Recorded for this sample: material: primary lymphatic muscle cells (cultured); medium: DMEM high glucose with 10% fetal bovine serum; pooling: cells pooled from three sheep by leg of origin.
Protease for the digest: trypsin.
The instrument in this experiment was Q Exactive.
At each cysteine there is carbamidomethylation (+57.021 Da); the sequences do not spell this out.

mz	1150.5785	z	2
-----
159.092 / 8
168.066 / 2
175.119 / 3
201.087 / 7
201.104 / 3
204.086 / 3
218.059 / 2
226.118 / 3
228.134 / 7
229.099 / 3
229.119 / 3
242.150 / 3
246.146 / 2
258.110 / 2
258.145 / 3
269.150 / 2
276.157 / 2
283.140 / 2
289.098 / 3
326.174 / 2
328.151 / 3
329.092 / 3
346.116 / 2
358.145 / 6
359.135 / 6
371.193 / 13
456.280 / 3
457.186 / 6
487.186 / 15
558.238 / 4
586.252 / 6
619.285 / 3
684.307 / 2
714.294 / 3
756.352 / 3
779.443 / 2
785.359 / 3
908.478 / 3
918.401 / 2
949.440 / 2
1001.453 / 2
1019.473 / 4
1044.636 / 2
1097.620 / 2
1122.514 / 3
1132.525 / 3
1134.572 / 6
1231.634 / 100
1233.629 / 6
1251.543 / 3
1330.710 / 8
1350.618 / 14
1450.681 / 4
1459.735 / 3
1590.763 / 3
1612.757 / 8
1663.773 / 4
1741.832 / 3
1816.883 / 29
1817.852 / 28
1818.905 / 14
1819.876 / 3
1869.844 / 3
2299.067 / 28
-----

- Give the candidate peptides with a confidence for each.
  #1 AELGIPMEEVPPEEINYLTR: almost certain

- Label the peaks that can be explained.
  y1 (175.119), y6 (779.443), y7 (908.478), y9 (1134.572), y10 (1231.634), y11 (1330.710), y12 (1459.735), y15 (1816.883), b2 (201.087), b4 (371.193), internal-EVP (326.174), internal-PME (358.145), internal-PMEE (487.186), internal-PMEEV (586.252)

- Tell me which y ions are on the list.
  y1, y6, y7, y9, y10, y11, y12 and y15.

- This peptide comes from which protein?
  isopentenyl-diphosphate Delta-isomerase (JEQ12_004323, A0A835ZTY5), residues 174 to 193 (other genes whose proteins hold it: 1).